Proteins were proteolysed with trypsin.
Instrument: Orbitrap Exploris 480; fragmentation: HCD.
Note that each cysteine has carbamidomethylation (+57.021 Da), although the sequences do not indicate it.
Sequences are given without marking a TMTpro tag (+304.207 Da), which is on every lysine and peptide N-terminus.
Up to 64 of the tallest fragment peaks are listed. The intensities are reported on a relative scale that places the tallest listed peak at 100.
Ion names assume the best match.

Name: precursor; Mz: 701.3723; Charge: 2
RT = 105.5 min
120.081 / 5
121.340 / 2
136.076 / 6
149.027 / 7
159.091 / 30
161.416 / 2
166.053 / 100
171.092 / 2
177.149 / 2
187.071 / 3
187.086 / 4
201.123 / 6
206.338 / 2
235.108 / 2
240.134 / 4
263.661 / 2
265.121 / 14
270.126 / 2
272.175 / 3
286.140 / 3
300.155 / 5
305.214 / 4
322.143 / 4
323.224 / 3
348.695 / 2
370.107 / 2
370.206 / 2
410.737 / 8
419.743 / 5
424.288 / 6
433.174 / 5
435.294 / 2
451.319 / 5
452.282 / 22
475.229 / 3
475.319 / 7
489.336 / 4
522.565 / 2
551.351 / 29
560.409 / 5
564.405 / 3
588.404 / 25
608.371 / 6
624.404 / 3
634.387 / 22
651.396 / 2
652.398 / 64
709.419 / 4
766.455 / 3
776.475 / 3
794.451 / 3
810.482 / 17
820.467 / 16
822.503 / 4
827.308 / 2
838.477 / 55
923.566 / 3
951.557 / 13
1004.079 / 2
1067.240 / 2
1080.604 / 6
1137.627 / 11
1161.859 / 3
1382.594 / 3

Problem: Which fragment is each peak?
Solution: 166.053 y1, 265.121 y2, 322.143 y3, 452.282 b1, 551.351 b2, 652.398 b3, 838.477 b4, 951.557 b5, 1080.604 b6, 1137.627 b7, 201.123 y2-64, 433.174 y4-18, 634.387 b3-18, 820.467 b4-18, 424.288 a1, 624.404 a3, 810.482 a4, 923.566 a5, 187.071 internal-EG, 286.140 internal-EGV, 300.155 internal-IEG, 120.081 immonium F, 159.091 immonium W, 305.214 whole tag

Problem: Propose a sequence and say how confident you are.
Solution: FVTWIEGVM[Oxidation] - high

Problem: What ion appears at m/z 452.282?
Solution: m/z 452.282 = b1; the first residue (F), charge 1+.

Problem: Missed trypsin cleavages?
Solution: None were missed.

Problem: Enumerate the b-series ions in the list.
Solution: b1, b2, b3, b4, b5, b6 and b7.